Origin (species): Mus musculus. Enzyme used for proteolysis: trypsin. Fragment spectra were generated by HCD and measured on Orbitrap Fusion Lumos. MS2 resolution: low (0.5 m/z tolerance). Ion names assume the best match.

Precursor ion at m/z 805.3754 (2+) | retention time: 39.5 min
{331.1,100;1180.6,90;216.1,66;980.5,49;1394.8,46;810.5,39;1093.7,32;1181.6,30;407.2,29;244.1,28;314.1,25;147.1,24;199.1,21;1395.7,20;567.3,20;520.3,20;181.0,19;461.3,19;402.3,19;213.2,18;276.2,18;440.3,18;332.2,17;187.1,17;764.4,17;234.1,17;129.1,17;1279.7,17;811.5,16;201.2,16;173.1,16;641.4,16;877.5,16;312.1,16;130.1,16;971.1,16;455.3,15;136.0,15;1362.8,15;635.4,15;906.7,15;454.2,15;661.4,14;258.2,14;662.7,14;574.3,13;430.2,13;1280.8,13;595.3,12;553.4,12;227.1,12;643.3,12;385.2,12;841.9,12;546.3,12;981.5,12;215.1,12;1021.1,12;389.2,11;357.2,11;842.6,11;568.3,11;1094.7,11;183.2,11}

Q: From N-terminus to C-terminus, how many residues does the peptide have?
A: Residues: 14.

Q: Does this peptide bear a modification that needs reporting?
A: No reportable modification.

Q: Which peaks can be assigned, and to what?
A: 147.1 [y1], 276.2 [y2], 407.2 [y3], 520.3 [y4], 635.4 [y5], 764.4 [y6], 877.5 [y7], 980.5 [y8], 1093.7 [y9], 1180.6 [y10], 1279.7 [y11], 1394.8 [y12], 216.1 [b2], 331.1 [b3], 430.2 [b4], 129.1 [y1-H2O], 258.2 [y2-H2O], 389.2 [y3-H2O], 199.1 [b2-NH3], 314.1 [b3-NH3], 402.3 [a4], 981.5 [y8 M+1], 1094.7 [y9 M+1], 1181.6 [y10 M+1], 1280.8 [y11 M+1], 1395.7 [y12 M+1]

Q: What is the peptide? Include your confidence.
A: SQDVSLCLEDIMEK, probability 99%

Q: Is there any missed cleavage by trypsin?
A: There are none.